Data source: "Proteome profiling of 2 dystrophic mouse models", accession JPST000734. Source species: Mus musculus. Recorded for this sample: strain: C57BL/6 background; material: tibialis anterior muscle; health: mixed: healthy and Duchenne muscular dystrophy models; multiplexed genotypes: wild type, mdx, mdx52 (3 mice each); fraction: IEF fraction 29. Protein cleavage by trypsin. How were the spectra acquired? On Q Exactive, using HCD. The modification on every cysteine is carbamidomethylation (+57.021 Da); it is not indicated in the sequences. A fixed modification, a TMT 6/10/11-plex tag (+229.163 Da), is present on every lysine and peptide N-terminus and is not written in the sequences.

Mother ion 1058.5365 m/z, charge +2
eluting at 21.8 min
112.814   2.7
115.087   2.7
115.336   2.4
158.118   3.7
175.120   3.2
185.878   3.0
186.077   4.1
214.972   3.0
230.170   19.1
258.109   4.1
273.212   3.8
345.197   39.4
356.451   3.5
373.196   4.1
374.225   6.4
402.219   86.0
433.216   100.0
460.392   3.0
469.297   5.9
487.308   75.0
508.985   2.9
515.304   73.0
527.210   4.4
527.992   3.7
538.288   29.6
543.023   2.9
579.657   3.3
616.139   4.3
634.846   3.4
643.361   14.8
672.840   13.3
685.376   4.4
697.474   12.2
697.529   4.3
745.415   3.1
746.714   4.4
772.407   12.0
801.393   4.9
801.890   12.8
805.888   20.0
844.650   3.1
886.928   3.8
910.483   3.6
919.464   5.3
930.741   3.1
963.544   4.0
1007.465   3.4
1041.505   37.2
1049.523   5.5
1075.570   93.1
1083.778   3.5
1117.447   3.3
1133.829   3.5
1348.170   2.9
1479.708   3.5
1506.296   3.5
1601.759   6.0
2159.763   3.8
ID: DGIP[Oxidation]GSPGDP[Oxidation]GKDGGSGR [0.40]
Measured neutral mass: 2115.058 Da
Annotated peaks: [(433.216, "y5"), (1075.570, "y9"), (402.219, "b2"), (487.308, "a3"), (515.304, "b3"), (345.197, "b1"), (1041.505, "b9"), (538.288, "y9(2+)"), (230.170, "intact tag"), (643.361, "DP[Oxidation]GK internal"), (672.840, "y12(2+)"), (772.407, "b6"), (374.225, "a2"), (801.393, "y15(2+)"), (685.376, "b5"), (527.210, "P[Oxidation]GSPGD internal"), (258.109, "P[Oxidation]GS internal"), (175.120, "y1")]